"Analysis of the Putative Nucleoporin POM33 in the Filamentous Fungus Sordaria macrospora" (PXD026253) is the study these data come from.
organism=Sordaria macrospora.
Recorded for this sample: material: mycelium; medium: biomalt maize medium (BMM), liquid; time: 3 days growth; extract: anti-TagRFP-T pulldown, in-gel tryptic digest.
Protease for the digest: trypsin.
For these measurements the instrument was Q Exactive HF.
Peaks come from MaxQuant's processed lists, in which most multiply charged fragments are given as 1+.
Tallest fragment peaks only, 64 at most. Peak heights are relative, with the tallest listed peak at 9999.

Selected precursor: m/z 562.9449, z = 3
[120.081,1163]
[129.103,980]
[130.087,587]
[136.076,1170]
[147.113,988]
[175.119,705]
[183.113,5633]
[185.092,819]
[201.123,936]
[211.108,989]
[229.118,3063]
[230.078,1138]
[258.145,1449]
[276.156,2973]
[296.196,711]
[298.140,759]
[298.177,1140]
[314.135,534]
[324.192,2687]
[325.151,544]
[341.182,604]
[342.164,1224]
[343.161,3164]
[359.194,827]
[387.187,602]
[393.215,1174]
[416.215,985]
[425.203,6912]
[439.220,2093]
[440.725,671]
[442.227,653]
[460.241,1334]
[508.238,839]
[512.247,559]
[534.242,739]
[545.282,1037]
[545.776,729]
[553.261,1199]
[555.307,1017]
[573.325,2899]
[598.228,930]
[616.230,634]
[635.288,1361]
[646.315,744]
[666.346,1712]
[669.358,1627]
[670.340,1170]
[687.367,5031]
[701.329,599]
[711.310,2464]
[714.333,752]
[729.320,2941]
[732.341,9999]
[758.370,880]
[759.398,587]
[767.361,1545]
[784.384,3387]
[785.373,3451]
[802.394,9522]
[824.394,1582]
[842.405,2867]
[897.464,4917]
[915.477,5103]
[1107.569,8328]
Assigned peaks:
y1: 147.113
y2: 276.156
y4: 534.242
y5: 635.288
y6: 732.341
b5: 616.230
b6: 729.320
b7: 842.405
y1-H2O: 129.103
y1-NH3: 130.087
y2-H2O: 258.145
y3-H2O: 387.187
y6-H2O: 714.333
b5-H2O: 598.228
b6-H2O: 711.310
b7-H2O: 824.394
a6: 701.329
immonium Y: 136.076
Peptide candidates:
  EEYHGLILPTEEEK [very strong, 99%]
Mods: none; Chemical formula: C75H115N17O27; Theoretical neutral mass: 1685.8148 Da; Explained intensity: 26%; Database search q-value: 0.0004; Source protein: Peptide transporter PTR2 (SMACR_07567, A0A8S8ZVS7); Organism: Sordaria macrospora; Observed mass: 1685.813 Da; Order taken from the database: E1-G5